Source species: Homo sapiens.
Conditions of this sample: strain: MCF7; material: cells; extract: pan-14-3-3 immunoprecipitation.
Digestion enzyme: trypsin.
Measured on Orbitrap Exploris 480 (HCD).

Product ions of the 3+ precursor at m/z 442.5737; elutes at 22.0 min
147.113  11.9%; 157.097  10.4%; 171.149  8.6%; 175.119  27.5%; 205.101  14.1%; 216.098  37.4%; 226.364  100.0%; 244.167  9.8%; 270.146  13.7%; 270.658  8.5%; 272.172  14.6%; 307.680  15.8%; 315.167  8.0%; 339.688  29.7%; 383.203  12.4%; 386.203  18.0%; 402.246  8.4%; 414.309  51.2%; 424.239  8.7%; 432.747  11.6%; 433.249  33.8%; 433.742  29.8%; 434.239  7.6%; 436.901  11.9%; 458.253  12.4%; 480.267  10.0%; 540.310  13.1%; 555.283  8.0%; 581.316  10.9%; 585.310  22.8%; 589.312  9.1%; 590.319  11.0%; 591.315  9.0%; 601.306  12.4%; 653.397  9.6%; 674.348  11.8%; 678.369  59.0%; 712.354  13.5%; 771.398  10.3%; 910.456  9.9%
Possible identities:
  RPELTDRPWR - 99%
Mods: none
Calculated monoisotopic mass: 1324.7000 Da
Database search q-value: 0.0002
Protein match: Protein Shroom2 (SHROOM2, Q13796)
Stretches of unproven order: P2-E3, L4-D6, P8-W9
Annotated peaks: y1 175.12; y3 458.25; y4^2 307.68; y9^2 585.31; b3 383.20; parent-NH3^3 436.90